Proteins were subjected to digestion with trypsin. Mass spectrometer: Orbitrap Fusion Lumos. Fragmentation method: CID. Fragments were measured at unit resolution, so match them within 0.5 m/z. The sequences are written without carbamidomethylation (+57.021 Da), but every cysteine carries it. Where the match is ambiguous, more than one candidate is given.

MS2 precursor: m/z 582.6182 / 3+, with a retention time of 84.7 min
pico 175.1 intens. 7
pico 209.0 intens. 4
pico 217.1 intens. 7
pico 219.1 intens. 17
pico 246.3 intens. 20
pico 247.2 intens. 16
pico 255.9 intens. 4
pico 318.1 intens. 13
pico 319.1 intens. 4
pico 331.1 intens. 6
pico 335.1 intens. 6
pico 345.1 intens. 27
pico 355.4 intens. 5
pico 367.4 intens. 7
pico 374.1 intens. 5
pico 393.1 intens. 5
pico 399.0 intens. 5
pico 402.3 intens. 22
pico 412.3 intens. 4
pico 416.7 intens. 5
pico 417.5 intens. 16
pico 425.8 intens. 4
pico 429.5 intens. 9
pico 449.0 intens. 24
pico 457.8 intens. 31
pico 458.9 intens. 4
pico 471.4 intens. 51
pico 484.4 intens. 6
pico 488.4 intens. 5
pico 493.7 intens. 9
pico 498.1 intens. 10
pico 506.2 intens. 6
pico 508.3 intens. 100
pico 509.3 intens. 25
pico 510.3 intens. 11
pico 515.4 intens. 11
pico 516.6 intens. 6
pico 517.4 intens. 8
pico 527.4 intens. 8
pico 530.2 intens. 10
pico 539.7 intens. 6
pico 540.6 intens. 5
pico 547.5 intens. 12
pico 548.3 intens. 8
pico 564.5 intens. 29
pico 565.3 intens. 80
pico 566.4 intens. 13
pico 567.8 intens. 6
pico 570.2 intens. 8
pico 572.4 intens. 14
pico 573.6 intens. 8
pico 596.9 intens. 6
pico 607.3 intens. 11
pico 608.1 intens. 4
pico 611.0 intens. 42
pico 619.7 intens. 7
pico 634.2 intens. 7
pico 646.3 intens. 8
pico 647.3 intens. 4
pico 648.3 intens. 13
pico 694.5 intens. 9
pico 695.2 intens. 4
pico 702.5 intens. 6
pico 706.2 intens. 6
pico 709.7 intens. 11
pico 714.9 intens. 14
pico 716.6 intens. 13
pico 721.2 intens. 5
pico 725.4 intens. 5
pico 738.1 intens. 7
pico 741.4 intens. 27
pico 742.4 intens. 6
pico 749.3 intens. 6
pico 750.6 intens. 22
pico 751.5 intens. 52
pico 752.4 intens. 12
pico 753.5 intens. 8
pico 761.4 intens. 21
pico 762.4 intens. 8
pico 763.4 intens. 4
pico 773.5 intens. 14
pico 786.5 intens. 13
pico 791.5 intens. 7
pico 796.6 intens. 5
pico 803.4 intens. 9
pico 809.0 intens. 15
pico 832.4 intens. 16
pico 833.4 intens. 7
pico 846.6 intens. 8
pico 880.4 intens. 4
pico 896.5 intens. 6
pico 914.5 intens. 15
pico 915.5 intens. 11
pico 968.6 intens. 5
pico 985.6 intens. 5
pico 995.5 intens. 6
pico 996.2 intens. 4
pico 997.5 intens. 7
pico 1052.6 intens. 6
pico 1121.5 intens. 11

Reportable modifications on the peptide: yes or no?
No modifications to list.

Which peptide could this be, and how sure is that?
DMAMQAIAYGSVYVAR (99%)

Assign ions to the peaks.
y1 = 175.1; a2 = 219.1; y2 = 246.3; b3 = 318.1; y3 = 345.1; b4 or y8-H2O 2+ = 449.0; y8 2+ = 457.8; y9 2+ = 493.7; b9 2+ = 498.1; y4 = 508.3; y4 13C = 509.3; b11 2+ = 570.2; y5 = 607.3; b12-H2O 2+ = 611.0; b6 = 648.3; y6 = 694.5; y13 2+ = 714.9; y14 2+ = 750.6; y7 = 751.5; y7 13C = 752.4; b7 = 761.4; b7 13C = 762.4; b15 2+ = 786.5; b8 = 832.4; b8 13C = 833.4; y8 = 914.5; y9 = 985.6; b9 = 995.5; b10 = 1052.6; b11-H2O = 1121.5